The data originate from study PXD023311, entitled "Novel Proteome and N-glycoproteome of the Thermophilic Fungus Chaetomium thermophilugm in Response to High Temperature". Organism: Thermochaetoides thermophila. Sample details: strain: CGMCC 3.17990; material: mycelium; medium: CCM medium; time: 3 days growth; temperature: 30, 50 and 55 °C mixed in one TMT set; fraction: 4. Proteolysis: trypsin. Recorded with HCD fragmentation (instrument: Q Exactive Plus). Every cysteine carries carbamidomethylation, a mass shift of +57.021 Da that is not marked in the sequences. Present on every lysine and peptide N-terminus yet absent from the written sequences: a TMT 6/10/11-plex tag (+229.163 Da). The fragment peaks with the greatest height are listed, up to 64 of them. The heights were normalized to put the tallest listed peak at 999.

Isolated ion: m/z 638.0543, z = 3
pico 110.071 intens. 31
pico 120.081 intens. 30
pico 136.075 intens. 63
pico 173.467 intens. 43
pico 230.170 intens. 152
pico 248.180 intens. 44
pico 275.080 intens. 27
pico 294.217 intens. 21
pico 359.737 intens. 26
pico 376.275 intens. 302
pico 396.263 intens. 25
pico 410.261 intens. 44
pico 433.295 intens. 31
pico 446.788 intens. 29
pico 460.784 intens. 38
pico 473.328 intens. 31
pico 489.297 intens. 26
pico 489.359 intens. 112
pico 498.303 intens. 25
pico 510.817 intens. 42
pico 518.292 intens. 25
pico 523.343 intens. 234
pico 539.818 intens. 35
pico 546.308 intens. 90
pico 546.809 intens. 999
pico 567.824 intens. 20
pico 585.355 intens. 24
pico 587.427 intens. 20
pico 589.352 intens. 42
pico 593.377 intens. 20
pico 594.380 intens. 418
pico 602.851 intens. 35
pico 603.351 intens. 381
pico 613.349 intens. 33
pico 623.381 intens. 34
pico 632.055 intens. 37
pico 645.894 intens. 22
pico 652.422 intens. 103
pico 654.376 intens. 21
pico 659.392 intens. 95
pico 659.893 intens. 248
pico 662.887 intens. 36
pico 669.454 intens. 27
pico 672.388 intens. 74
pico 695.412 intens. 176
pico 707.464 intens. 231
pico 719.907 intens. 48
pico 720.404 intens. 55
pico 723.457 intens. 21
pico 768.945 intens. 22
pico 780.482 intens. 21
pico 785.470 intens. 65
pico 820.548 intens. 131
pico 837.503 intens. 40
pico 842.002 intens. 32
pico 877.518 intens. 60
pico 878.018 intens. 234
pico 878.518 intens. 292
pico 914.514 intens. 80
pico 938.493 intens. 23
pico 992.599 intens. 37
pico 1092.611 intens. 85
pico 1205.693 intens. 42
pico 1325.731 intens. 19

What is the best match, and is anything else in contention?
  KMTTGDIIAFK	99%

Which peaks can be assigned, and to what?
  120.081 immonium F
  230.170 cleaved tag
  294.217 b1(2+)
  359.737 b2(2+)
  376.275 y1
  410.261 b3(2+)
  460.784 b4(2+)
  489.297 b5(2+)
  523.343 y2
  546.809 b6(2+)
  587.427 b1
  594.380 y3
  603.351 b7(2+)
  632.055 prec-H2O(3+)
  659.893 b8(2+)
  695.412 b9(2+)
  707.464 y4
  768.945 b10(2+)
  820.548 y5
  992.599 y7
  1092.611 b6
  1205.693 b7
  1325.731 y10

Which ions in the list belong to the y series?
y1, y2, y3, y4, y5, y7 and y10.

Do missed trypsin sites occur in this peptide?
The count is 1, after K1.

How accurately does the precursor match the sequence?
The calculated m/z equals 638.0563; accordingly, the error equals -3.2 ppm.